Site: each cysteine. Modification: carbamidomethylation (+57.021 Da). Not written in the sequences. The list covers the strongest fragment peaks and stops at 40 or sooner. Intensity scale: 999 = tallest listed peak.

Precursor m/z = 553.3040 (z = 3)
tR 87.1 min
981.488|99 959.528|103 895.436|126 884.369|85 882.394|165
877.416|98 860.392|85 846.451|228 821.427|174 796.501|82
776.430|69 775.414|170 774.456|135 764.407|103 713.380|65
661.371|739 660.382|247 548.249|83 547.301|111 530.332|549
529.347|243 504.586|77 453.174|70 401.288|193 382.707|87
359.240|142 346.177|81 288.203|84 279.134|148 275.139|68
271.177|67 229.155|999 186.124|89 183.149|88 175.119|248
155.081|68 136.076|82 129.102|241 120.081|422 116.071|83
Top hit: QDVLDKLADMGIAIR
Assignment confidence: very high, 99%
Elemental formula: C71H124N20O23S
Precursor error: +2.0 ppm
Matched intensity: 25%
Bonds covered: 8 of 14
Source protein: RNA-splicing ligase RtcB homolog (RTCB, Q9Y3I0)
Taxon: Homo sapiens
Observed mass: 1656.890 Da
Order not shown by the fragments: Q1-K6, G11-I12
What each peak is:
y1+ 175.119
y2+ 288.203
y3+ 359.240
y5+ 529.347
y6+ 660.382
y7+ 775.414
y8+ 846.451
y9+ 959.528
y2-NH3+ 271.177
b9-NH3+ 981.488
p-H2O+++ 547.301

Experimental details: The sample material stems from Homo sapiens. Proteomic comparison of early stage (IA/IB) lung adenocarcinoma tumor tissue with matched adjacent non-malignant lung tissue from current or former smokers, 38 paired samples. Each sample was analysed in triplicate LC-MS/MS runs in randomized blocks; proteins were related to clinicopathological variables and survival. Conditions of this sample: material: lung tissue; clinical group: adjacent non-malignant lung tissue; method: nanoLC-MS/MS, Q Exactive Plus, data-dependent, label-free. Fragmentation technique: HCD.